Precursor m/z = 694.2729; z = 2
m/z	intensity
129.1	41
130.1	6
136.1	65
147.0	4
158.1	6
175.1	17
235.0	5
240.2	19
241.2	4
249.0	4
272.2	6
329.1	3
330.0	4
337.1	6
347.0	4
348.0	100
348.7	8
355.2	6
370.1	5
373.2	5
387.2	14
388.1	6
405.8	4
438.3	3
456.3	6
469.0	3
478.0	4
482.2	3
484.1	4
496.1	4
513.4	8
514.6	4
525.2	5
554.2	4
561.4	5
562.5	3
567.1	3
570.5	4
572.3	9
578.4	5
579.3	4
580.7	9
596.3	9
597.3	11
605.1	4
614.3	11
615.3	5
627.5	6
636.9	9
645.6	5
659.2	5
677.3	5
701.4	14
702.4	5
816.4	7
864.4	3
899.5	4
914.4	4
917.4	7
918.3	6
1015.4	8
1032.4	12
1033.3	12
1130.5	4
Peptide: EKDTDSTGS(ph)PDR
Est. probability: 0.98
Modifications: phosphorylation on S9; Monoisotopic mass: 1386.5300 Da; Bond coverage: 6 of 11; Source protein: SH3-containing GRB2-like protein 3-interacting protein 1 (Sgip1, Q8VD37); Measured neutral mass: 1386.531 Da
Assigned peaks: 158.1 y1-NH3, 175.1 y1, 240.2 b2-H2O, 272.2 y2-H2O, 348.0 y6-H2O^2, 355.2 b3-H2O, 370.1 y3-NH3, 373.2 b3, 387.2 y3, 513.4 y5-H3PO4, 554.2 y4, 572.3 b5-NH3, 580.7 y11-H3PO4^2, 614.3 y6-H3PO4, 615.3 y6-H3PO4 M+1, 659.2 b6-NH3, 701.4 y7-H3PO4, 702.4 y7-H3PO4 M+1, 914.4 y8, 917.4 y9-H3PO4, 1015.4 y9, 1032.4 y10-H3PO4, 1130.5 y10

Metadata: Organism(s): Mus musculus. Note that the instrument was Orbitrap Fusion Lumos. Fragments were measured at unit resolution, so match them within 0.5 m/z.